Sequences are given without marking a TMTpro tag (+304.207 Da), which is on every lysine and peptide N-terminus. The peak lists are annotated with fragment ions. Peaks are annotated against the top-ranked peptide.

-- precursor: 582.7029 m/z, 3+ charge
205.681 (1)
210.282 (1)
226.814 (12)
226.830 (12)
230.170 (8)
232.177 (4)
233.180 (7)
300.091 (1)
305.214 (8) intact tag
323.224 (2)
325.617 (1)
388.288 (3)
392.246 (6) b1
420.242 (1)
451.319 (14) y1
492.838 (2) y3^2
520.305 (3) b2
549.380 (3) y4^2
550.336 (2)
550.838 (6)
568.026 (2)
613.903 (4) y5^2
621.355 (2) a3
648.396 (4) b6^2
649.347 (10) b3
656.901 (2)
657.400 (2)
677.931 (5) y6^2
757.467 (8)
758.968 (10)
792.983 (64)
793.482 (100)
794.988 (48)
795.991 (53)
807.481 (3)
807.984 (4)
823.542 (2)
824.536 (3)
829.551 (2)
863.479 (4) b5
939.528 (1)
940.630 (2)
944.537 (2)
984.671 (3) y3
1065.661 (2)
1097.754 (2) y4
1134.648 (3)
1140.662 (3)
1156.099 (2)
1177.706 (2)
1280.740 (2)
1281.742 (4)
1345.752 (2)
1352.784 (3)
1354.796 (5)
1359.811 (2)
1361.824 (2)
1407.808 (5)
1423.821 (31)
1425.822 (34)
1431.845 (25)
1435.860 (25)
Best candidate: SQELTKK
P(correct): 0.90
Close rivals: -
Elemental formula: C59[13C]21H139N13[15N]6O22; Monoisotopic mass: 1745.0869 Da; Explained intensity: 12%; Cleavages seen: 6 of 6; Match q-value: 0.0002; Source protein: beta-lactamase (Bd3212, Q6MIE8); Measured neutral mass: 1745.087 Da

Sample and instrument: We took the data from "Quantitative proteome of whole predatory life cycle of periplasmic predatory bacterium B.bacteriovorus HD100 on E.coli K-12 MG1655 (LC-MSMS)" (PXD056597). This sample is of Bdellovibrio bacteriovorus HD100 origin. Sample conditions: strain: HD100 and K-12 MG1655; material: cell pellet; genotype: wild type; medium: Ca/HEPES buffer. The peptides result from digestion with trypsin. Instrument | Orbitrap Fusion Lumos.